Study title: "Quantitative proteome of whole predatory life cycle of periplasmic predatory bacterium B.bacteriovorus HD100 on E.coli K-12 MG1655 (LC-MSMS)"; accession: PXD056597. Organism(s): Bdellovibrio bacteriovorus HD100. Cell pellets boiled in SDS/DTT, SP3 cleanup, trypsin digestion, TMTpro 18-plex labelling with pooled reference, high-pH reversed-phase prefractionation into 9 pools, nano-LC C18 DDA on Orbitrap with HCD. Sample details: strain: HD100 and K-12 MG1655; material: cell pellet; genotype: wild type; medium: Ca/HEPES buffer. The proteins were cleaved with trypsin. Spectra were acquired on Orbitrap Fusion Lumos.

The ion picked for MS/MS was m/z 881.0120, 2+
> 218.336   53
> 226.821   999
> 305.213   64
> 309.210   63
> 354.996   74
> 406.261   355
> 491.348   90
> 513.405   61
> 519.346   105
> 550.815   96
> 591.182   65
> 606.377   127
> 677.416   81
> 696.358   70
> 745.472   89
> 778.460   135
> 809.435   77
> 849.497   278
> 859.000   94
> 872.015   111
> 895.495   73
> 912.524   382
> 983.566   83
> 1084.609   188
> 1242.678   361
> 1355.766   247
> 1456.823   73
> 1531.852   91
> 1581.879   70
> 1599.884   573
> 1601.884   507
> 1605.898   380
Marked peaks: 305.213 whole tag | 406.261 b1 | 491.348 a2 | 519.346 b2 | 606.377 b3 | 677.416 b4 | 778.460 b5 | 849.497 b6 | 872.015 parent-H2O++ | 895.495 y9-NH3 | 912.524 y9 | 983.566 y10 | 1084.609 y11 | 1242.678 y13 | 1355.766 y14
What it could be:
1. (tmtpro)-TISATAPTAAGQVLR (prob. 90%)
Theoretical neutral mass: 1760.0117 Da; From protein: Cell wall surface anchor family protein (Bd0704, Q6MPY4); Position in protein: 570-584; Organism: Bdellovibrio bacteriovorus; Measured neutral mass: 1760.009 Da